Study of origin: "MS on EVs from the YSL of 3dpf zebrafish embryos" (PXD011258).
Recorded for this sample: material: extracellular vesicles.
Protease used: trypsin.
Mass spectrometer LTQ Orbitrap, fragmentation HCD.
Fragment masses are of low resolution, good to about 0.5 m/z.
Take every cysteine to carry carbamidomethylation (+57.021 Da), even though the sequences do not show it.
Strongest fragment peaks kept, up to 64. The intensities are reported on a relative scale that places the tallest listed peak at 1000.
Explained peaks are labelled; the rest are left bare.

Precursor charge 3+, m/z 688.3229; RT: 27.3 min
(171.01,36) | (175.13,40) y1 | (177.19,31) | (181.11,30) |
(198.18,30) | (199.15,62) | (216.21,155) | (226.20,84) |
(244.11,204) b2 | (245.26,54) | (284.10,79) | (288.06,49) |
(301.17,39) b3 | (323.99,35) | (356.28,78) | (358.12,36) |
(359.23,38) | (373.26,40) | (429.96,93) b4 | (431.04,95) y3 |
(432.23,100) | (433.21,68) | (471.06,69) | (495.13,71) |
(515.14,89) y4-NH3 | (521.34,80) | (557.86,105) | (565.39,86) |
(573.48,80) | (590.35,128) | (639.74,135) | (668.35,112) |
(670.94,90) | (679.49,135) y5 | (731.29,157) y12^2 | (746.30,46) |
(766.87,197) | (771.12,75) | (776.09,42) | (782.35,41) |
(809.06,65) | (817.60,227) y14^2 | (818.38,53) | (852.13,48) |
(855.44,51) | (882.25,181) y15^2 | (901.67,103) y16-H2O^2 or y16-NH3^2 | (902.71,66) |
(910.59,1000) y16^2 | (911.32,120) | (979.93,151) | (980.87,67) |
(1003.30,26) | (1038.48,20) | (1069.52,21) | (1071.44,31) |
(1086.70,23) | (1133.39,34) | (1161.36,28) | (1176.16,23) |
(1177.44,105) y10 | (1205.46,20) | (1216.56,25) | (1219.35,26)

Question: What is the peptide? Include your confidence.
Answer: NEGETAQRPDNTAFTQQR
Est. probability: 99%